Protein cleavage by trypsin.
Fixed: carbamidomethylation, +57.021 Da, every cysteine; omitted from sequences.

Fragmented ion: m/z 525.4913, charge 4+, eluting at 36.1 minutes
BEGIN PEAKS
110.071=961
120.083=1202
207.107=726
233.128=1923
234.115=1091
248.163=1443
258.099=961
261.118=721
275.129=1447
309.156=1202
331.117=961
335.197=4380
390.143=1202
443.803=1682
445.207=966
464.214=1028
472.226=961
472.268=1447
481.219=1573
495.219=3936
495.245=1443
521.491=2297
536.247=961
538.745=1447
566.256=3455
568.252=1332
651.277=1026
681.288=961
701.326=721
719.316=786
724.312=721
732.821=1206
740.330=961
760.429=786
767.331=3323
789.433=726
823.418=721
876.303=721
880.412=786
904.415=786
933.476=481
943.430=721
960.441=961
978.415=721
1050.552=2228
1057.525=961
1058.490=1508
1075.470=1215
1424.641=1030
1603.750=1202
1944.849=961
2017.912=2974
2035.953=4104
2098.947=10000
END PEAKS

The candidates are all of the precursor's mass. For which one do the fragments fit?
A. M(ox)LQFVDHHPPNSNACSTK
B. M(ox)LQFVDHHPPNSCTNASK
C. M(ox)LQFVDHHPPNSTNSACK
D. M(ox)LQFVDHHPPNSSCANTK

A, i.e. M(ox)LQFVDHHPPNSNACSTK.

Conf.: 0.99
Peak labels: 110.071 immonium H, 120.083 immonium F, 233.128 a(2)+, 248.163 y(2)+, 335.197 y(3)+, 495.219 y(4)+, 536.247 b(4)+, 566.256 y(5)+, 701.326 b(12)-H2O++, 724.312 y(13)-NH3++, 732.821 y(13)++, 767.331 y(7)+, 978.415 y(9)+, 1075.470 y(10)+